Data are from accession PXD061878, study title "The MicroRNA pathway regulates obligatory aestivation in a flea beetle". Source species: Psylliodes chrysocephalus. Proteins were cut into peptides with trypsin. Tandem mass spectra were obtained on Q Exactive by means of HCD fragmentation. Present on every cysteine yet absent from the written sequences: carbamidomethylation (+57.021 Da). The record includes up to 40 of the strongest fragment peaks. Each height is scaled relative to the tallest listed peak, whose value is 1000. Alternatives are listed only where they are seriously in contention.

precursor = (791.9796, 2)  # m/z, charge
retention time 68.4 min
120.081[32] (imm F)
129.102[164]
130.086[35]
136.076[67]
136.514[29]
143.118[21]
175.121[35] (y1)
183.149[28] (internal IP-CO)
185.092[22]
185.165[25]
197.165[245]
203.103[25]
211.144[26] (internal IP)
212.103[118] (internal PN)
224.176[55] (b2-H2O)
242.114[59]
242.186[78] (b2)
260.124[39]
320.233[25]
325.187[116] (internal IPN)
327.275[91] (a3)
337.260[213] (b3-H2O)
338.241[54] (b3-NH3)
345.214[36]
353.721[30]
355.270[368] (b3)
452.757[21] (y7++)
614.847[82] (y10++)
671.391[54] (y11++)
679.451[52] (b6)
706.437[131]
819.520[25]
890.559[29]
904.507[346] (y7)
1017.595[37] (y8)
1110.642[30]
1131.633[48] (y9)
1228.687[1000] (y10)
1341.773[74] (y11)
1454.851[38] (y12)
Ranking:
* KLIPNIPFQMLLR (prob. 99%)
Calculated mass: 1581.9429 Da
Likely interfering peptide: TTGIVLDSGDGVTHTVPIYEGYALPHAILR (4+), giving 203.103 [b2], 260.124 [b3], 706.437 [y6], 819.520 [y7], 890.559 [y8], 1110.642 [y10]